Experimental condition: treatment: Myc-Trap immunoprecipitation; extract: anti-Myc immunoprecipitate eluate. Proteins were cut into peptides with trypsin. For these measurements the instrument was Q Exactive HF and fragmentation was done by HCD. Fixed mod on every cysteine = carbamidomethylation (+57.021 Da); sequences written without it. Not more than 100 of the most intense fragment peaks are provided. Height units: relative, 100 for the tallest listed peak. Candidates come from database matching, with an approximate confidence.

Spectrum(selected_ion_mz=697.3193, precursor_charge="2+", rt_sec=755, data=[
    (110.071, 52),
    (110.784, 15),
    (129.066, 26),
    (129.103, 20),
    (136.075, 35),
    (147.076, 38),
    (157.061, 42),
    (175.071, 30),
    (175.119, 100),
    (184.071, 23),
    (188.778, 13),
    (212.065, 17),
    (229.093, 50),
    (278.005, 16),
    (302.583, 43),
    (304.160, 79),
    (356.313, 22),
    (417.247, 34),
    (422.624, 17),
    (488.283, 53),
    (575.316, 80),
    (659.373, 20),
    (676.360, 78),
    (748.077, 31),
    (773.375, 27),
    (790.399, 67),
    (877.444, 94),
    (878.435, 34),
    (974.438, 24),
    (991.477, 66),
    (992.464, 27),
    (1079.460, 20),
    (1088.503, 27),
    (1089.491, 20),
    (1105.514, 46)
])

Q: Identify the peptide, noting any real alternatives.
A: SSNNNSNTSAIER
Conf.: 99%

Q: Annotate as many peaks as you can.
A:
  147.08 a2
  157.06 b2-H2O
  175.07 b2
  175.12 y1
  229.09 int NN
  304.16 y2
  417.25 y3
  488.28 y4
  575.32 y5
  676.36 y6
  773.38 y7-NH3
  790.40 y7
  877.44 y8
  974.44 y9-NH3
  991.48 y9
  1088.50 y10-NH3
  1105.51 y10

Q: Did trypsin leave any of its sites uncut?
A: Count: 0.

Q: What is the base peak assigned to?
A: The identity of the m/z 175.119 peak is y1: the last residue (R), charge 1+.

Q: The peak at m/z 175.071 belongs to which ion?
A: m/z 175.071 corresponds to b2, i.e. the first 2 residues (SS), charge 1+.